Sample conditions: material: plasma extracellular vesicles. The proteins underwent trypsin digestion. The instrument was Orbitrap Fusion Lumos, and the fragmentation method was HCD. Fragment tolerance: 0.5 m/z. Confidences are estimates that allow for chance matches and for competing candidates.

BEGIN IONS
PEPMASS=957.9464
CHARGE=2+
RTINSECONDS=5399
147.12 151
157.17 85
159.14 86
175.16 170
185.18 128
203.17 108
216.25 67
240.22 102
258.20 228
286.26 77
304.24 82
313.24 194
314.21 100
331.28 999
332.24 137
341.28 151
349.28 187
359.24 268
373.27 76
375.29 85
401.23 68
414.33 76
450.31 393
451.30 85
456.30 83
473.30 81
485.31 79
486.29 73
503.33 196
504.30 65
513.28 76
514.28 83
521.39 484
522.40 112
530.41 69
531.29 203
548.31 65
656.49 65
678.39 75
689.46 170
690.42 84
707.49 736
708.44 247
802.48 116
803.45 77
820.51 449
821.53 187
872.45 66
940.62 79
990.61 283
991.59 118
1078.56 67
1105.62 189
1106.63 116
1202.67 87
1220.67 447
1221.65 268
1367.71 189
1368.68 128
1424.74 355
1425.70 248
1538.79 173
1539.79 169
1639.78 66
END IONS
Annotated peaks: 349.28 y2 +W[Oxidation]K, 450.31 y3 +T, 521.39 y4 +A, 707.49 y5 +W, 820.51 y6 +I, 990.61 y8 +GI, 1105.62 y9 +D, 1220.67 y10 +D, 1367.71 y11 +F, 1424.74 y12 +G, 1538.79 y13 +N, 1639.78 y14 +T, 175.16 b2 +SS, 548.31 b6, 331.28 y2-H2O, 503.33 y4-H2O, 689.46 y5-H2O, 802.48 y6-H2O, 1202.67 y10-H2O, 157.17 b2-H2O, 258.20 b3-H2O, 359.24 b4-H2O, 473.30 b5-H2O, 530.41 b6-H2O, 531.29 b6-NH3, 678.39 b7-NH3, 1078.56 b11-NH3, 147.12 a2 or y1, 159.14 Imm-W, 451.30 y3 M+1, 522.40 y4 M+1, 708.44 y5 M+1, 821.53 y6 M+1, 991.59 y8 M+1, 1106.63 y9 M+1, 1221.65 y10 M+1, 1368.68 y11 M+1, 1425.70 y12 M+1, 1539.79 y13 M+1
Proposed peptides:
- SSTTNGFDDGIIWATW[Oxidation]K, likely
Measured neutral mass: 1913.878 Da